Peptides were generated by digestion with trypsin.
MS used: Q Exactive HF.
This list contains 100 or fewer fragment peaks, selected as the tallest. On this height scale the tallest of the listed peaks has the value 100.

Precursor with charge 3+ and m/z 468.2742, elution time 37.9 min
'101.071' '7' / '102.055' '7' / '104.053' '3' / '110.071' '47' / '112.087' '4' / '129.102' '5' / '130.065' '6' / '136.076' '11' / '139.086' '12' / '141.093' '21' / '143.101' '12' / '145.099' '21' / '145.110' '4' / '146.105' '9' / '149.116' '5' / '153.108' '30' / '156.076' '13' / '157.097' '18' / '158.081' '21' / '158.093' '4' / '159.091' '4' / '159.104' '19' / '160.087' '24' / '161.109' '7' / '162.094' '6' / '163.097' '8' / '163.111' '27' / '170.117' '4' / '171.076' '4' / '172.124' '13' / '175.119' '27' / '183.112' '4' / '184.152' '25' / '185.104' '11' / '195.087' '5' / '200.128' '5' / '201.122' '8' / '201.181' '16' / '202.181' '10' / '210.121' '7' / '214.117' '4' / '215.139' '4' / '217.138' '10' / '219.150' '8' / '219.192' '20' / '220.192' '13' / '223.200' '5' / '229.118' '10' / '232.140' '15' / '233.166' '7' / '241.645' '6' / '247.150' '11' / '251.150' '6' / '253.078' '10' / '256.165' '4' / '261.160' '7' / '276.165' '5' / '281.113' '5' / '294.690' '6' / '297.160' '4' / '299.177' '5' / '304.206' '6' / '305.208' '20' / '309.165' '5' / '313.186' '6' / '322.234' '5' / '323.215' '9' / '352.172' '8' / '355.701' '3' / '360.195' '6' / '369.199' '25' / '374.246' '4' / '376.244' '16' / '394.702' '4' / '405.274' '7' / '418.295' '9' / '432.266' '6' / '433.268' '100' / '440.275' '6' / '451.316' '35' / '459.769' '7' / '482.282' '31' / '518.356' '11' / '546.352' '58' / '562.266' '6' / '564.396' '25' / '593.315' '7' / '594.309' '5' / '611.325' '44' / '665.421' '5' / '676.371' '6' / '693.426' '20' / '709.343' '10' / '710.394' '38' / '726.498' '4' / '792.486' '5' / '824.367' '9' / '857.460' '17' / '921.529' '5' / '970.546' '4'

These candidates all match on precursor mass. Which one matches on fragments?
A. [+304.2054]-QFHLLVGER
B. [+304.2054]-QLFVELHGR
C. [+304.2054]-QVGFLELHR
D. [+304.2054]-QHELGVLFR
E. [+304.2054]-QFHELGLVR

The answer is [+304.2054]-QLFVELHGR, option B. Matched b and y ions by option: 3 for A, 16 for B, 3 for C, 3 for D and 3 for E.

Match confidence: 0.99
Fragment matches:
ion	m/z
b1	433.268
b2	546.352
H immonium	110.071
y5	611.325
y6	710.394
y4	482.282
y1	175.119
y3	369.199
b3	693.426
y7	857.460
y2	232.140
y3^2+	185.104
a2	518.356
int(VE)	229.118
int(VE-CO)	201.122
y3-NH3	352.172
y5-H2O	593.315
Q immonium	101.071
int(LF-CO)	233.166
E immonium	102.055
int(LF)	261.160
a1	405.274
y4^2+	241.645
int(LH)	251.150
int(HG)	195.087
b4	792.486
a3	665.421
b5	921.529
y5-H2O^2+	297.160
y1-NH3	158.093
y8	970.546
R-NH3 immonium	112.087
y6^2+	355.701